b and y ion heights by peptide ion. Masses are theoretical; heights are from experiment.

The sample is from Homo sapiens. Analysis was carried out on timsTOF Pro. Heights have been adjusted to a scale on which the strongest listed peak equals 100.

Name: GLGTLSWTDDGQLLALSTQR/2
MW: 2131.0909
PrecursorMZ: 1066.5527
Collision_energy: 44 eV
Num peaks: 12
303.178 66 y2
404.225 43 y3
442.266 37 b5
491.257 100 y4
529.298 68 b6
604.341 10 y5
675.378 78 y6
715.377 63 b7
788.462 60 y7
901.547 57 y8
931.452 26 b9
1316.680 46 y12

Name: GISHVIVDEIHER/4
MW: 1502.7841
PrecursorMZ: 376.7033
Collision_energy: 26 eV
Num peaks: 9
221.114 100 y3²⁺
304.162 64 y2
441.220 45 y3
554.305 38 y4
665.344 10 b12²⁺
683.347 37 y5
798.374 59 y6
897.442 25 y7
1010.527 25 y8

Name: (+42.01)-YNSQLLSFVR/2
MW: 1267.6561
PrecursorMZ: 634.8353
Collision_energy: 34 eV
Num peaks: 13
274.187 39 y2
320.124 26 b2
407.156 47 b3
421.256 42 y3
508.288 100 y4
535.215 57 b4
621.372 28 y5
648.299 49 b5
734.456 79 y6
761.383 26 b6
862.515 35 y7
949.547 47 y8
1063.589 18 y9

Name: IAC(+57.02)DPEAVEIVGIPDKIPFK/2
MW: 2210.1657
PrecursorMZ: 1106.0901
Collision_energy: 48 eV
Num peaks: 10
391.234 100 y3
460.186 96 b4
557.239 58 b5
632.413 49 y5
757.319 34 b7
844.493 53 y7
856.387 33 b8
1098.514 24 b10
1197.582 34 b11
1355.793 36 y12

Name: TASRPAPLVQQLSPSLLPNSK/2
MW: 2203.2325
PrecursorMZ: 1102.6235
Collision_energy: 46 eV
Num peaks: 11
416.225 25 b4
445.241 100 y4
558.325 39 y5
794.452 42 b8
855.493 41 y8
893.520 19 b9
942.525 25 y9
1262.722 7 b12
1311.727 15 y12
1349.754 23 b13
1646.922 15 b16

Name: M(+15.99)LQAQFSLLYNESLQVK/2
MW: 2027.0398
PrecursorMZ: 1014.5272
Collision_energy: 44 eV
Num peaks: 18
261.127 85 b2
374.240 92 y3
389.185 77 b3
460.222 93 b4
487.324 63 y4
574.356 52 y5
588.281 89 b5
703.398 14 y6
735.349 85 b6
817.441 56 y7
822.381 62 b7
980.505 100 y8
1048.550 18 b9
1093.589 72 y9
1206.673 48 y10
1211.613 79 b10
1293.705 55 y11
1440.773 48 y12

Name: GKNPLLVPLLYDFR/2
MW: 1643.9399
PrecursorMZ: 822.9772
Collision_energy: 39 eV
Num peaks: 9
300.167 57 b3
322.187 78 y2
510.303 24 b5
600.278 33 y4
623.388 100 b6
722.456 56 b7
923.499 72 y7
1022.567 12 y8
1135.651 30 y9